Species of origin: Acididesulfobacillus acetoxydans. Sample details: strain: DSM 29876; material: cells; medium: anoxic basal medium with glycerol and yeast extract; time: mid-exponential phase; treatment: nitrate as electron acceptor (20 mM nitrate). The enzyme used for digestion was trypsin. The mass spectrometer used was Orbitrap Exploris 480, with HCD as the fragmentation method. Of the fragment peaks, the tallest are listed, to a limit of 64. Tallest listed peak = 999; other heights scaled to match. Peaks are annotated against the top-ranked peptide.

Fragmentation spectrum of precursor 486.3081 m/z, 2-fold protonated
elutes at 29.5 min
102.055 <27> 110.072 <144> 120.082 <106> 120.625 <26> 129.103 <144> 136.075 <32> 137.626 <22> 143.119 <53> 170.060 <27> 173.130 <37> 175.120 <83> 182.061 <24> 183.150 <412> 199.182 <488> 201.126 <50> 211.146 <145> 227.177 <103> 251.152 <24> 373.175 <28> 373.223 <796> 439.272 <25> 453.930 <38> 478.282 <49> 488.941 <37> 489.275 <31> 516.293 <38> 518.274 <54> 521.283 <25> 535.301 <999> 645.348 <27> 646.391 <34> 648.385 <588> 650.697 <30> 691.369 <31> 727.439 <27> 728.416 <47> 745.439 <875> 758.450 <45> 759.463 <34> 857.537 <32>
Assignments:
m/z 175.120: y1
m/z 478.282: y4
m/z 535.301: y5
m/z 648.385: y6
m/z 745.439: y7
m/z 373.223: y7(2+)
m/z 227.177: b2
m/z 518.274: y5-17
m/z 728.416: y7-17
m/z 199.182: a2
m/z 183.150: int IP-28
m/z 211.146: int IP
m/z 120.082: F immonium
Match: LIPLGGFVR
Certainty: almost certain, 99%
PTMs: none | Chemical formula: C47H78N12O10 | Monoisotopic mass: 970.5964 Da | Error: +5.4 ppm | Organism: Acididesulfobacillus acetoxydans | Residues whose order the peaks leave open: G6-V8